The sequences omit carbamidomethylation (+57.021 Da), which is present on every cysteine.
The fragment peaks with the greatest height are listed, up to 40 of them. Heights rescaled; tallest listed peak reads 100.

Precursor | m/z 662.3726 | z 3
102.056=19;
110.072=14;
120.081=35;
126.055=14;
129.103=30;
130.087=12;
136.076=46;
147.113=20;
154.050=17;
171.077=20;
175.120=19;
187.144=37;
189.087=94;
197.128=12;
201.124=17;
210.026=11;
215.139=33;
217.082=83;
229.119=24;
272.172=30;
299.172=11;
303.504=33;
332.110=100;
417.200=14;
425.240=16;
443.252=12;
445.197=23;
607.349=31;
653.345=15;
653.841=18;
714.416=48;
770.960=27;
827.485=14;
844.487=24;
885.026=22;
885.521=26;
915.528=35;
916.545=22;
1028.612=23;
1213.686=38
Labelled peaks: 147.113 [y1 +K] | 844.487 [y7] | 915.528 [y8 +A] | 1028.612 [y9 +L] | 1213.686 [y11 +GQ] | 607.349 [y11++] | 714.416 [y13++ +TI] | 770.960 [y14++ +L] | 885.026 [y16++ +DL] | 217.082 [b2 +SE] | 332.110 [b3 +D] | 445.197 [b4 +L] | 129.103 [y1-H2O] | 130.087 [y1-NH3] | 189.087 [a2] | 417.200 [a4] | 187.144 [internal LT-CO] | 197.128 [internal LT-H2O] | 201.124 [internal DL-CO] | 215.139 [internal LT] | 229.119 [internal DL] | 299.172 [internal IGQ] | 443.252 [internal DLLT] | 102.056 [imm(E)] | 885.521 [y16++ 13C]
Peptide call: SEDLLTIGQLANEVNLKK
Confidence: 99%
Formula: C86H149N23O30
Monoisotopic mass: 1984.0841 Da
Backbone bonds with an ion: 9 of 17
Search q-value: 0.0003
Protein: Aminodeoxyfutalosine synthase (mqnE, A0ABT6TD64)
Location: 36-53
Neutral mass: 1984.096 Da

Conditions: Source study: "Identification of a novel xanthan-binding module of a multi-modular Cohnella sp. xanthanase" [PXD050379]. The sample was taken from Cohnella sp. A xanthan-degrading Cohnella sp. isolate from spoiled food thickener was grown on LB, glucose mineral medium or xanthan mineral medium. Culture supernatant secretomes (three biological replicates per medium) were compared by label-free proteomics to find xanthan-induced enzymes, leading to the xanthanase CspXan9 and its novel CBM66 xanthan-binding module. Sample conditions: strain: 56 VKM B-36720; genome: JAZDQE000000000; material: culture supernatant (secretome); extract: in-gel tryptic digest. Enzyme: trypsin. Acquired on Q Exactive HF with HCD.